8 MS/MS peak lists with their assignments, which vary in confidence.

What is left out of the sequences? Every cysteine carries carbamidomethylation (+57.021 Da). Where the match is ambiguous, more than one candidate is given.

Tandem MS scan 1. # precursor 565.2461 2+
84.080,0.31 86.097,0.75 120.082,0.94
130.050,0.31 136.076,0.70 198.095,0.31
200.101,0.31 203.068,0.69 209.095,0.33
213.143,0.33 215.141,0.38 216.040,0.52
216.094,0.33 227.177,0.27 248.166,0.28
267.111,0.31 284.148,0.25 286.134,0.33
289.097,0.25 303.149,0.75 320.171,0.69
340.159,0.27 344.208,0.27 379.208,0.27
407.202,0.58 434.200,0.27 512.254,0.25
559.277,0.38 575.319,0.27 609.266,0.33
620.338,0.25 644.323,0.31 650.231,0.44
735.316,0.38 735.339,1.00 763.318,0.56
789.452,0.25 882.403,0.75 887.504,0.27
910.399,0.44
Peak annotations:
320.171	b2
407.202	b3
650.231	b4
763.318	b5
910.399	b6
203.068	y2-NH3
303.149	b2-NH3
379.208	a3
86.097	imm L/I
120.082	imm F
136.076	imm Y
216.040	imm Y(ph)
First choice: YRSY[+79.9663]LFNS (0.95)

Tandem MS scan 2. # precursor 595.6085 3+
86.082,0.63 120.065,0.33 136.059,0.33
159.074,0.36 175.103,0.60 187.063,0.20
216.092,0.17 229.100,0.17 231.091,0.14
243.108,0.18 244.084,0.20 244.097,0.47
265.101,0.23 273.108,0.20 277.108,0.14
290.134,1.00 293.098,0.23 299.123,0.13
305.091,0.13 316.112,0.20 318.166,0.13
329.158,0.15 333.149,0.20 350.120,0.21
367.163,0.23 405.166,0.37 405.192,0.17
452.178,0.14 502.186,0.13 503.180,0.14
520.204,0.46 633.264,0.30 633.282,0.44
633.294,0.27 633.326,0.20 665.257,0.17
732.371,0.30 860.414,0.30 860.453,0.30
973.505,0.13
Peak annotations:
405.166	y3
520.204	y4
633.282	y5
860.414	y8
973.505	y9
665.257	b5
502.186	y4-H2O
503.180	y4-NH3
First choice: YEGWEFLGAVLDDDR (0.90)

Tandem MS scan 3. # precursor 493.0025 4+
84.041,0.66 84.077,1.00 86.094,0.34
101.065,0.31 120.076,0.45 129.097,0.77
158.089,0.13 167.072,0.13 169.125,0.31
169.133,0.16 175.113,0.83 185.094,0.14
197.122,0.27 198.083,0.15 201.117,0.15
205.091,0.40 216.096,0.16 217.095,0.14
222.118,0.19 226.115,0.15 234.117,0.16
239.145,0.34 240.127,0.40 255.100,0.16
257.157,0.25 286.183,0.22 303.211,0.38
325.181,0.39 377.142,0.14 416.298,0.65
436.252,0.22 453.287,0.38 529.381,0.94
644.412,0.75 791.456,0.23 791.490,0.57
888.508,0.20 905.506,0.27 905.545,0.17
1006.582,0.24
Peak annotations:
303.211	y2
416.298	y3
529.381	y4
644.412	y5
791.490	y6
905.506	y7
1006.582	y8
257.157	b2
453.287	b4
286.183	y2-NH3
888.508	y7-NH3
436.252	b4-NH3
377.142	internal NFD
86.094	imm L/I
First choice: KQPVQS[+79.9663]NTTNFDILKR (0.65); alternatively KQPVQSNT[+79.9663]TNFDILKR (0.30)
These differ only in where the modification sits.

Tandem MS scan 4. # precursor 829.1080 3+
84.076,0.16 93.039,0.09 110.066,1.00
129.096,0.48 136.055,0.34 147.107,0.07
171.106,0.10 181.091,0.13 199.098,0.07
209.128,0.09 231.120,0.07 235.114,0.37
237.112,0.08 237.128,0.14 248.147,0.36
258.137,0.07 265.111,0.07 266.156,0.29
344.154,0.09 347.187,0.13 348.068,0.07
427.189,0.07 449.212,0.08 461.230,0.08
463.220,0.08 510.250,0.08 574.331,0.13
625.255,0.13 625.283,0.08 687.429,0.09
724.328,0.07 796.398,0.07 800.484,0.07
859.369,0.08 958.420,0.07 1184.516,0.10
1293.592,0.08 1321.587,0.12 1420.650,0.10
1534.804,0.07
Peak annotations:
347.187	y3
461.230	y4
231.120	y4^2
800.484	y7
266.156	b2
258.137	y2-H2O
248.147	b2-H2O
First choice: HKPTYTPHVDTGDHVIIINAEK (0.60)

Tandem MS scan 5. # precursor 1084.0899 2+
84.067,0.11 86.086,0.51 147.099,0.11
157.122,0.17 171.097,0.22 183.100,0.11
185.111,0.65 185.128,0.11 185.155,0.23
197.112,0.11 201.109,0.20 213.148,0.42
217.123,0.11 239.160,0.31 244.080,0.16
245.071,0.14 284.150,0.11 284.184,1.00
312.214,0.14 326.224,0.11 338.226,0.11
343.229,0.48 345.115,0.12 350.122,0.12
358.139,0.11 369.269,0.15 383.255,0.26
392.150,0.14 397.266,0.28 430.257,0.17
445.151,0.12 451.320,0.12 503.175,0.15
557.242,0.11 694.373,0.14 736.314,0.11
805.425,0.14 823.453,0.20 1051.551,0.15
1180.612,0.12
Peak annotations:
343.229	y3
694.373	y6
1051.551	y9
185.128	b2
805.425	y7-H2O
823.453	b8-NH3
First choice: IAVLVTDQFEDIEYTSPVK (0.60)

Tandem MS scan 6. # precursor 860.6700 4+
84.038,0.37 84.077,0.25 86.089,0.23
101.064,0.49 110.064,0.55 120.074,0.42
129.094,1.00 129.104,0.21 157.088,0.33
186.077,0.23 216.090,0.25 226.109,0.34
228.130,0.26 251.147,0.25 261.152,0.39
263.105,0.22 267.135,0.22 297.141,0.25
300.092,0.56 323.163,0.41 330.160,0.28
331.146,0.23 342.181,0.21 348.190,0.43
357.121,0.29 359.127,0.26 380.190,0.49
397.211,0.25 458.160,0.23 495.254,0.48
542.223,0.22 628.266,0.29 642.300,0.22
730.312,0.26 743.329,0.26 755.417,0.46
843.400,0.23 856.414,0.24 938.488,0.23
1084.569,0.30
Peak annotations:
261.152	y2
348.190	y3
495.254	y4
755.417	y6
1084.569	y9
342.181	b4
129.104	a2
856.414	precursor-NH3^4
First choice: GVQGMGTNEDDFVEHLISTSTHDTILFFSNK (0.60)

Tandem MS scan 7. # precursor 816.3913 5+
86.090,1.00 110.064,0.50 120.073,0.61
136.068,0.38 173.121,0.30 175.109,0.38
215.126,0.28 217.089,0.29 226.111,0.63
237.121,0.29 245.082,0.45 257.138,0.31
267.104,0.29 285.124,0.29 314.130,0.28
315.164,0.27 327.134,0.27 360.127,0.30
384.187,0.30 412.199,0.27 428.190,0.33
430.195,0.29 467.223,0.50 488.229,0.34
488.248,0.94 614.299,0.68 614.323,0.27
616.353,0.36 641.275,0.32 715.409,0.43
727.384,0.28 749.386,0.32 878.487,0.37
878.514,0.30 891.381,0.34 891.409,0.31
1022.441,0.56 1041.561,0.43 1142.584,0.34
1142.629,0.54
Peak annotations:
488.248	y4
616.353	y5
715.409	y6
878.487	y7
1142.584	y9
467.223	b4
614.299	b5
891.409	b7
1022.441	b8
412.199	internal PQW
430.195	internal DLNS
First choice: SLEHFYNMPMPQWGGDLNSLNFDEITYYVKPSER (0.90)

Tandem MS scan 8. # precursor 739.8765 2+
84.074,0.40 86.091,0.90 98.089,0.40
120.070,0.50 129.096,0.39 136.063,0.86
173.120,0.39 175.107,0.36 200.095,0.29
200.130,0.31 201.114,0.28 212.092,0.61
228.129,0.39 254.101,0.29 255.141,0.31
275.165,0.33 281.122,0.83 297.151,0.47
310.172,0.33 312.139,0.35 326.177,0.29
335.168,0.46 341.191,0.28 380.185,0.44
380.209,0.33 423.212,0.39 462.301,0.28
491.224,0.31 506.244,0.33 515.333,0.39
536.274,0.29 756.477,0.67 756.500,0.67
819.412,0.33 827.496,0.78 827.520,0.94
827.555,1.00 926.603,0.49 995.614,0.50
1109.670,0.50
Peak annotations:
515.333	y5
756.477	y8
827.520	y9
995.614	y11-H3PO4
First choice: SSPNS[+79.9663]VAGALAGVLR (0.50); alternatively S[+79.9663]SPNSVAGALAGVLR (0.20); alternatively SS[+79.9663]PNSVAGALAGVLR (0.20)
These differ only in where the modification sits.

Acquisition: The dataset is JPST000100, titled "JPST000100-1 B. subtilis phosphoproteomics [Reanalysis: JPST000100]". The sample material stems from Bacillus subtilis. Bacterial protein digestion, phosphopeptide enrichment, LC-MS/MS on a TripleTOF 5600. Proteins were cut into peptides with trypsin. Source instrument: TripleTOF 5600.